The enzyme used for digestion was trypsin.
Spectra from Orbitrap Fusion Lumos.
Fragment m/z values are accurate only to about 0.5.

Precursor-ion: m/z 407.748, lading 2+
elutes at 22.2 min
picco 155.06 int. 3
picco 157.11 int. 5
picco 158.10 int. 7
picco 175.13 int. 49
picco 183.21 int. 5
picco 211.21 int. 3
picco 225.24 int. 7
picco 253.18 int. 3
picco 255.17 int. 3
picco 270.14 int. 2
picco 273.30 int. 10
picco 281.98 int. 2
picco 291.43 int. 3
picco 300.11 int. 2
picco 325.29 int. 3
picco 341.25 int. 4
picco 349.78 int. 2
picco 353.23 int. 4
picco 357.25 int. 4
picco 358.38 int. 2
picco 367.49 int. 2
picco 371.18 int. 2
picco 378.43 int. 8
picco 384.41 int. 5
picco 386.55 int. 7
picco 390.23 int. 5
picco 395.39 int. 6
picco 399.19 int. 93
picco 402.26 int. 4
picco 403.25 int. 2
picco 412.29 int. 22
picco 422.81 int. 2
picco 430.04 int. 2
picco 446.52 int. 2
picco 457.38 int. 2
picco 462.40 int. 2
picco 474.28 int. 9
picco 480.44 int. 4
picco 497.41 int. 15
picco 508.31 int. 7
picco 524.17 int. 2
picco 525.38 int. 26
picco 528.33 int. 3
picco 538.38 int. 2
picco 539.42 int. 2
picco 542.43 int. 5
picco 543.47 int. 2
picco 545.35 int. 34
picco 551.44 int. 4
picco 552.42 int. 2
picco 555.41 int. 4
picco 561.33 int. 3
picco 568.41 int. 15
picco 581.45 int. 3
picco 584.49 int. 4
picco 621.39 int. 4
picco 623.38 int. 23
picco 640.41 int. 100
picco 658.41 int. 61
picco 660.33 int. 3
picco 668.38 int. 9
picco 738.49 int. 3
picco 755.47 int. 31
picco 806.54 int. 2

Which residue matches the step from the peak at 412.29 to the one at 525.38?
Gap 113.09: leucine or isoleucine (L/I), residue mass 113.08.

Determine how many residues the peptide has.
It has 7 residues.

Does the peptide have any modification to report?
No modifications to list.

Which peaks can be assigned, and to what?
175.13 is y1, 403.25 is y3, 474.28 is y4, 545.35 is y5, 273.30 is y5²⁺, 658.41 is y6, 341.25 is b3, 412.29 is b4, 525.38 is b5, 640.41 is b6, 157.11 is y1-H2O, 158.10 is y1-NH3, 528.33 is y5-NH3, 253.18 is b2-NH3, 508.31 is b5-NH3, 623.38 is b6-NH3, 497.41 is a5, 399.19 is parent-H2O²⁺

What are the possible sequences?
RLAAIDR
Estimated probability: 99%

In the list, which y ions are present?
y1, y3, y4, y5 and y6.